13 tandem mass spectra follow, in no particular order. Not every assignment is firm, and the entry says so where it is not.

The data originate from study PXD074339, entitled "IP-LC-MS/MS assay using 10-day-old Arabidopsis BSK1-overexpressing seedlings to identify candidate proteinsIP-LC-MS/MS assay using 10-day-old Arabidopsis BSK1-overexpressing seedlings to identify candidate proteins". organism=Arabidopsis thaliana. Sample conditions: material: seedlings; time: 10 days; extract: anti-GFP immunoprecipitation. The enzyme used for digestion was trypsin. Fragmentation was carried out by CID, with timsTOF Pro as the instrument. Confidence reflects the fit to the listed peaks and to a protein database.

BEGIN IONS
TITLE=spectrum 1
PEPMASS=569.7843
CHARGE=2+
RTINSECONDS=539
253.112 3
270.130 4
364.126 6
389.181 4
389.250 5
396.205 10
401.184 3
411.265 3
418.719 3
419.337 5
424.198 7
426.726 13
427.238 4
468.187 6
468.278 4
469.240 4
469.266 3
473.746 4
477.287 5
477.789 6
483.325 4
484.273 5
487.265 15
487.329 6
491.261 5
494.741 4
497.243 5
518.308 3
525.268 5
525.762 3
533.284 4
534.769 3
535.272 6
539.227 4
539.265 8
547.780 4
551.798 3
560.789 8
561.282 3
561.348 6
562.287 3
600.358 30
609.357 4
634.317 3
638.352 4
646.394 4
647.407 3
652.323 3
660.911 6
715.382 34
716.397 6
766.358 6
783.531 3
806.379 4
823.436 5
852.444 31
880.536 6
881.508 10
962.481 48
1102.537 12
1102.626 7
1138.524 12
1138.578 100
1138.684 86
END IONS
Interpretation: ASQHDINTPR
Confidence in the match: secure, 99%
Theoretical neutral mass: 1137.5527 Da
Bonds covered: 5 of 9
Labelled peaks: a4 at 396.205 | b4 at 424.198 | y7^2 at 426.726 | int(SQHD) at 468.187 | y4 at 487.265 | y9-H2O^2 at 525.268 | y9-NH3^2 at 525.762 | b5 at 539.227 | precursor-H2O^2 at 560.789 | precursor-NH3^2 at 561.282 | y5 at 600.358 | y6 at 715.382 | b7 at 766.358 | y7 at 852.444 | precursor at 1138.578

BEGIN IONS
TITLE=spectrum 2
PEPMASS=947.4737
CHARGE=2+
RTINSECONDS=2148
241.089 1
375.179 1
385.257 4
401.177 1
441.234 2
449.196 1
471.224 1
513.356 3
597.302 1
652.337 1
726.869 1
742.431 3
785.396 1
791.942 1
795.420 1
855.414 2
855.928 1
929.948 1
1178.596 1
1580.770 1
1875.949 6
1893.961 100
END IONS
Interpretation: AIEEATTSWYNDKPLR
Confidence in the match: probable, 90%
Theoretical neutral mass: 1892.9268 Da
Bonds covered: 6 of 15
Labelled peaks: y3 at 385.257 | y4 at 513.356 | y6 at 742.431 | y14^2 at 855.414 | y9 at 1178.596 | y13 at 1580.770

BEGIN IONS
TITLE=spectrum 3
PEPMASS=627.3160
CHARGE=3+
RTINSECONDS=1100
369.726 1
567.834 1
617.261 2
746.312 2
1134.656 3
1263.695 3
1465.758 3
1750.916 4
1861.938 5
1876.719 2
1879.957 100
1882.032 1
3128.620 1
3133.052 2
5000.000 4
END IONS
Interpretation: ERESDEPVAENPRVPR
Confidence in the match: probable, 90%
Theoretical neutral mass: 1878.9184 Da
Bonds covered: 5 of 15
Labelled peaks: y6^2 at 369.726 | y10^2 at 567.834 | b5 at 617.261 | b6 at 746.312 | y10 at 1134.656 | y11 at 1263.695 | y13 at 1465.758 | y15 at 1750.916 | precursor at 1879.957

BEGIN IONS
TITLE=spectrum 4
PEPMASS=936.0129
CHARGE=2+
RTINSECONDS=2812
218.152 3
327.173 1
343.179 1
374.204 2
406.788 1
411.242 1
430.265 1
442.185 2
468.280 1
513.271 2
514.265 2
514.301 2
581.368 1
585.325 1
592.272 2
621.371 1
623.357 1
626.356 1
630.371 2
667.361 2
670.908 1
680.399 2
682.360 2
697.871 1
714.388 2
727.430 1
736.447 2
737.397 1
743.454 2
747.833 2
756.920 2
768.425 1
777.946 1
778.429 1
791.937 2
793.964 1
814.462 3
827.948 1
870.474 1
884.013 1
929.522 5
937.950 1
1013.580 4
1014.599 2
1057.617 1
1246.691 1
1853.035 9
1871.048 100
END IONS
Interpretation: GLNDLLSTKADLGNVAAAK
Confidence in the match: probable, 90%
Theoretical neutral mass: 1870.0160 Da
Bonds covered: 10 of 18
Labelled peaks: y2 at 218.152 | b5 at 513.271 | y13^2 at 623.357 | b6 at 626.356 | y7 at 630.371 | b14-H2O^2 at 697.871 | y15-H2O^2 at 727.430 | y15^2 at 736.447 | y8 at 743.454 | b16^2 at 791.937 | y10 at 929.522 | b10 at 1013.580 | y11 at 1057.617 | precursor at 1871.048

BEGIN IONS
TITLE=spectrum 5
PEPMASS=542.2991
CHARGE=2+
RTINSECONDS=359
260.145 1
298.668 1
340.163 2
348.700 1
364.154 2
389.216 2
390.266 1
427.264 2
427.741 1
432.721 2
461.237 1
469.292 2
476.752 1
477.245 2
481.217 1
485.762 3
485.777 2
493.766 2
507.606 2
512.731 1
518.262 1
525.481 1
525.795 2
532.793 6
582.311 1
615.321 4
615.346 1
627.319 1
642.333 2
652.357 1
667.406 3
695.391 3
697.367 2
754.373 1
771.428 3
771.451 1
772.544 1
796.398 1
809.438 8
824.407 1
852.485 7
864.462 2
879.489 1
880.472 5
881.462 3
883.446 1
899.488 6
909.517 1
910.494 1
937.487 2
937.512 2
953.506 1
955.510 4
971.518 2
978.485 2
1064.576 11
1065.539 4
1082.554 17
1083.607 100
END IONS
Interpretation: LAQRPENAGK
Confidence in the match: probable, 90%
Theoretical neutral mass: 1082.5833 Da
Bonds covered: 9 of 9
Labelled peaks: y4 at 389.216 | b4 at 469.292 | y9-H2O^2 at 476.752 | y9-NH3^2 at 477.245 | y9^2 at 485.762 | y5 at 518.262 | y6 at 615.321 | b6 at 695.391 | y7 at 771.428 | b7 at 809.438 | b8 at 880.472 | y8-H2O at 881.462 | y8 at 899.488 | b9 at 937.487 | precursor at 1083.607

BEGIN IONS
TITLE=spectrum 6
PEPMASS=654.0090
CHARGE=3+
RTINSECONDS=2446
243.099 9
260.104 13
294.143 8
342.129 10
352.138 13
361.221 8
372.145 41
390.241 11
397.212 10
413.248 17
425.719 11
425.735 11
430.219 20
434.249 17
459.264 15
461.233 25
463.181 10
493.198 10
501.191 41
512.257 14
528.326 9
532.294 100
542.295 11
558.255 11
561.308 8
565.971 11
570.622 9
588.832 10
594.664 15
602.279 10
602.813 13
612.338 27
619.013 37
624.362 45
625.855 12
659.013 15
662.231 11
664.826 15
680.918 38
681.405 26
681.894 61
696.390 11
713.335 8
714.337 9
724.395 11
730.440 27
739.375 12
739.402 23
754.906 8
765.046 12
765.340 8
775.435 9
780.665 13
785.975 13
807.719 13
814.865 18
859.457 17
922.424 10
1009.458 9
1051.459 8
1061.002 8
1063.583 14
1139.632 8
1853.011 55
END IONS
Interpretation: [Acetyl]-AEEEVIAIPVQPSDHKR
Confidence in the match: probable, 90%
Theoretical neutral mass: 1959.0062 Da
Bonds covered: 7 of 16
Labelled peaks: b2 at 243.099 | b3 at 372.145 | y7-NH3^2 at 425.719 | b4 at 501.191 | y9^2 at 532.294 | y10^2 at 588.832 | y11^2 at 624.362 | b6 at 713.335 | y13^2 at 730.440 | y6 at 739.375 | y15^2 at 859.457 | y9 at 1063.583

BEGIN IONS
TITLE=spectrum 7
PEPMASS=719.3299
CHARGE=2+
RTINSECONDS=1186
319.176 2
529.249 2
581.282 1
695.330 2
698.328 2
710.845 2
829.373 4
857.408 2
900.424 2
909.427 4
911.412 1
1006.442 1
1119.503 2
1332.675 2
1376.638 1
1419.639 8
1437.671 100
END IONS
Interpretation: HYLDGRDFDGSR
Confidence in the match: uncertain, 60%
Labelled peaks: y3 at 319.176 | b4 at 529.249 | y8 at 909.427 | y9-H2O at 1006.442 | b9 at 1119.503

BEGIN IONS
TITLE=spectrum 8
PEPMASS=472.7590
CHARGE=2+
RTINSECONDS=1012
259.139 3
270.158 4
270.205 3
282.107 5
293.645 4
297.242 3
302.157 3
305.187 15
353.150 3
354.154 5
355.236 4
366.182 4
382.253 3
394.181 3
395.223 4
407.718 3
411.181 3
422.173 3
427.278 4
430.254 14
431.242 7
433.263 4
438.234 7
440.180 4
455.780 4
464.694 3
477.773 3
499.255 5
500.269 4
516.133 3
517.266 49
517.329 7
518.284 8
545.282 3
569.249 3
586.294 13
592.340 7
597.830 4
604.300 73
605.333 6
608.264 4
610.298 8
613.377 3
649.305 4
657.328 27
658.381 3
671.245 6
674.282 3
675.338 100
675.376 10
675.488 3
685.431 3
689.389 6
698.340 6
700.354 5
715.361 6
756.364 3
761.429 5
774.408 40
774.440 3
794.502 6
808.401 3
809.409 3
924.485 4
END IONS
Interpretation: GLVASPDGTK
Confidence in the match: secure, 99%
Theoretical neutral mass: 943.4975 Da
Bonds covered: 5 of 9
Labelled peaks: y5^2 at 259.139 | y6-H2O^2 at 293.645 | y3 at 305.187 | y5-H2O at 499.255 | y5 at 517.266 | y6-H2O at 586.294 | y6 at 604.300 | y7-H2O at 657.328 | y7 at 675.338 | y8 at 774.408

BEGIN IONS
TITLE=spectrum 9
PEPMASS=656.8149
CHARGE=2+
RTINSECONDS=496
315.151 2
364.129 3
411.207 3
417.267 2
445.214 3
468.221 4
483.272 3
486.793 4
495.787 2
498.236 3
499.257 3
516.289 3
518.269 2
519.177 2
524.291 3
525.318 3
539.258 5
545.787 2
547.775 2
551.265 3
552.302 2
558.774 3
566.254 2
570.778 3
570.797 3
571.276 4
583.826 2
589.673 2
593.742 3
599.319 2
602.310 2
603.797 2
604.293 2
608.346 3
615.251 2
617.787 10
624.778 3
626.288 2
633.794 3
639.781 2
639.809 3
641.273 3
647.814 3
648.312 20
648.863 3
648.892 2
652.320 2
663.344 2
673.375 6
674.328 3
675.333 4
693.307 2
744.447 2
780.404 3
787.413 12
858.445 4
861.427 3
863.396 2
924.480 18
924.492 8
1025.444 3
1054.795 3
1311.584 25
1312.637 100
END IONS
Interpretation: ATSEHNAEGQLR
Confidence in the match: probable, 90%
Theoretical neutral mass: 1311.6167 Da
Bonds covered: 5 of 11
Labelled peaks: y9-H2O^2 at 518.269 | y10^2 at 570.778 | y10^2 isotope at 571.276 | precursor-H2O^2 at 647.814 | precursor-NH3^2 at 648.312 | y6 at 673.375 | b7-H2O at 693.307 | y7 at 787.413 | y8 at 924.480 | b10 at 1025.444 | precursor at 1312.637

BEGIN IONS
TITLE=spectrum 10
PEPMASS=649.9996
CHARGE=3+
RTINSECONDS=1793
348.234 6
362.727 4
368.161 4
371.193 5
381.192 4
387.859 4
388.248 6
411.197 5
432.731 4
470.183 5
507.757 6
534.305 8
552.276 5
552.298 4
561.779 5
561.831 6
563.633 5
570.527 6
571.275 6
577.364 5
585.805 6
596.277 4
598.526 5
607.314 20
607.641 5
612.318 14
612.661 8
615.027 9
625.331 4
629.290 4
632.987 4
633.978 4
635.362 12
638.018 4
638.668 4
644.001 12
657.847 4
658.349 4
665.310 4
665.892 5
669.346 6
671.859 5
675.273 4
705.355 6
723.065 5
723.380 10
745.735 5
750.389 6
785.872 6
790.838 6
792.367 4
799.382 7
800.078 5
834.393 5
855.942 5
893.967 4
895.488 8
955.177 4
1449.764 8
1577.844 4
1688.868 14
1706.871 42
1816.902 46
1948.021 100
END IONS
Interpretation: LQEQISKHSFDTPVYR
Confidence in the match: probable, 90%
Theoretical neutral mass: 1946.9850 Da
Bonds covered: 8 of 15
Labelled peaks: b3 at 371.193 | y4 at 534.305 | y9-H2O^2 at 552.276 | y15^3 at 612.318 | y10^2 at 625.331 | y5 at 635.362 | precursor-H2O^3 at 644.001 | y6 at 750.389 | y12 at 1449.764 | y13 at 1577.844 | y14-H2O at 1688.868 | y14 at 1706.871 | y15-H2O at 1816.902 | precursor at 1948.021

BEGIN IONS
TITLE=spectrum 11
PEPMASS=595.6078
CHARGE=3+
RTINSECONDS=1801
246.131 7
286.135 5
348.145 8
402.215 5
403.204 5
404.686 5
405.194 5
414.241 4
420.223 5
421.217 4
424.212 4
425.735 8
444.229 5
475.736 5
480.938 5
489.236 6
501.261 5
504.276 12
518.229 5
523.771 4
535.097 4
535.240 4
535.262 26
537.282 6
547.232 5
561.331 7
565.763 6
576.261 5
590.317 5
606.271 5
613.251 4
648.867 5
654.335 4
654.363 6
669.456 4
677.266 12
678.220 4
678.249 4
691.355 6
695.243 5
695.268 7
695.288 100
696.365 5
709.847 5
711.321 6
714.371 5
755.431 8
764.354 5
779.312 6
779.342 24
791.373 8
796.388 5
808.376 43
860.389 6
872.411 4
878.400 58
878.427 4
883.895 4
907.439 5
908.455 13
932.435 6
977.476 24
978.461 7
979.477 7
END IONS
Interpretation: GKEEGYDVVLC[Carbamidomethyl]DTSGR
Confidence in the match: probable, 90%
Theoretical neutral mass: 1783.8047 Da
Bonds covered: 6 of 15
Labelled peaks: y6^2 at 348.145 | y4-H2O at 402.215 | y4-NH3 at 403.204 | y7^2 at 404.686 | y4 at 420.223 | b9^2 at 489.236 | y5-NH3 at 518.229 | y5 at 535.240 | y6-H2O at 677.266 | y6-NH3 at 678.249 | y6 at 695.288 | b7 at 779.312 | y7 at 808.376 | b8-H2O at 860.389 | b8 at 878.400 | y8 at 907.439 | b9 at 977.476

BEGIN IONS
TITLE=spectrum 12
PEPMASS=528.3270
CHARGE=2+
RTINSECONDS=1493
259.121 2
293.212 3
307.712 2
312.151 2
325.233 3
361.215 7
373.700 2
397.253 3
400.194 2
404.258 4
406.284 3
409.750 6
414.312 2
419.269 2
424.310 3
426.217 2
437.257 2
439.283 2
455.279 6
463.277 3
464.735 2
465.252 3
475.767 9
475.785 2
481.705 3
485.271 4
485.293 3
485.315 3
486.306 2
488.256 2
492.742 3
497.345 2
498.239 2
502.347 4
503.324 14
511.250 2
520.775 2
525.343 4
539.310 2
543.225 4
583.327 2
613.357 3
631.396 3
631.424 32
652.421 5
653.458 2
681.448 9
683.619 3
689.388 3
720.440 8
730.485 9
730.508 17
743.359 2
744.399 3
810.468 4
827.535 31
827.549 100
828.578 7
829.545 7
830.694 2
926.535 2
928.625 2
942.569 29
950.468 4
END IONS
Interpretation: LDPVKVTGVK
Confidence in the match: secure, 99%
Theoretical neutral mass: 1054.6386 Da
Bonds covered: 8 of 9
Labelled peaks: y4 at 404.258 | b9^2 at 455.279 | y9-NH3^2 at 463.277 | y5-H2O at 485.315 | y5-NH3 at 486.306 | y5 at 503.324 | int(PVKVT) at 525.343 | y6 at 631.424 | b6 at 652.421 | y7 at 730.485 | b8 at 810.468 | y8 at 827.535 | y9 at 942.569

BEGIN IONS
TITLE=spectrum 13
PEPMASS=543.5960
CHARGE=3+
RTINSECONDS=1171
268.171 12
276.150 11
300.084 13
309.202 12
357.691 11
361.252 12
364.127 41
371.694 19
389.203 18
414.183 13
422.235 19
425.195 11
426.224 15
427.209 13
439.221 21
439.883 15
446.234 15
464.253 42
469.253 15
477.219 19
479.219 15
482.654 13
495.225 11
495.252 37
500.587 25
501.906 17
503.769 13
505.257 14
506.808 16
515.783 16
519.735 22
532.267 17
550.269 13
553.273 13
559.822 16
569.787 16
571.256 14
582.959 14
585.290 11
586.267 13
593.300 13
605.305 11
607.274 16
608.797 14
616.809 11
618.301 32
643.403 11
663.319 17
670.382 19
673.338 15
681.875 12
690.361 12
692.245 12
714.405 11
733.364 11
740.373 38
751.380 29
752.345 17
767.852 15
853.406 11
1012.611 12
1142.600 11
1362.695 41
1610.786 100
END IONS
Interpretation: EHDIEKHFEPYGK
Confidence in the match: secure, 99%
Theoretical neutral mass: 1627.7631 Da
Bonds covered: 7 of 12
Labelled peaks: b3-H2O at 364.127 | int(HFE) at 414.183 | y7^2 at 439.221 | y4 at 464.253 | b4-H2O at 477.219 | b4 at 495.225 | y12^3 at 500.587 | y5 at 593.300 | y11-NH3^2 at 673.338 | y6 at 740.373 | b6 at 752.345 | y11 at 1362.695